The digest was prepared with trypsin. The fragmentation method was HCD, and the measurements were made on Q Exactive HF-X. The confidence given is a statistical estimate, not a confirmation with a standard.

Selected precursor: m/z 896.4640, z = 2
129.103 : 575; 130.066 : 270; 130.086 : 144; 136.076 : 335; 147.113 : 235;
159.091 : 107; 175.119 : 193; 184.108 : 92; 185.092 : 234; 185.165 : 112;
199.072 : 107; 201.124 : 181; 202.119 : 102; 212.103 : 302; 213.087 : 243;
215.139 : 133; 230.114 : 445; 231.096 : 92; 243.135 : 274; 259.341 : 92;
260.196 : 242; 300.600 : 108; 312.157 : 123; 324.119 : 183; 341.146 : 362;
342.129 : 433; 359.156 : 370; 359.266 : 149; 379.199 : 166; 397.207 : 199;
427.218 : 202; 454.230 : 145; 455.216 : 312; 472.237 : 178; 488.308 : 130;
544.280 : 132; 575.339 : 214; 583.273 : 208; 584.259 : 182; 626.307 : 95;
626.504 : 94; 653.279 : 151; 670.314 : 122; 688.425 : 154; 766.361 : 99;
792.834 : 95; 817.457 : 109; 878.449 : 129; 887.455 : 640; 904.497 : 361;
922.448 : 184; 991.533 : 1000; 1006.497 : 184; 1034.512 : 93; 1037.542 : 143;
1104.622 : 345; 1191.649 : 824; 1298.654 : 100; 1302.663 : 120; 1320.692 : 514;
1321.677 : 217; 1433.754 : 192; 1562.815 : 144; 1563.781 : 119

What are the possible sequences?
QTELESLSSELSEVLK
Match probability: 0.99
Close rivals: none

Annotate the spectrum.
{"147.113": "y1 +K", "260.196": "y2 +L", "359.266": "y3 +V", "488.308": "y4 +E", "575.339": "y5 +S", "688.425": "y6 +L", "817.457": "y7 +E", "904.497": "y8 +S", "991.533": "y9 +S", "1104.622": "y10 +L", "1191.649": "y11 +S", "1320.692": "y12 +E", "1433.754": "y13 +L", "1562.815": "y14 +E", "230.114": "b2 +QT", "359.156": "b3 +E", "472.237": "b4 +L", "129.103": "y1-H2O", "130.086": "y1-NH3", "1302.663": "y12-H2O", "212.103": "b2-H2O", "213.087": "b2-NH3", "341.146": "b3-H2O", "342.129": "b3-NH3", "454.230": "b4-H2O", "455.216": "b4-NH3", "583.273": "b5-H2O", "584.259": "b5-NH3", "670.314": "b6-H2O", "202.119": "a2", "887.455": "p-H2O²⁺", "201.124": "SL internal", "215.139": "EL-CO internal", "231.096": "TE internal", "243.135": "EL internal"}

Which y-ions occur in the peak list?
y1, y2, y3, y4, y5, y6, y7, y8, y9, y10, y11, y12, y13 and y14.

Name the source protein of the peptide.
Golgin subfamily A member 4 (GOLGA4, Q13439), residues 683 to 698.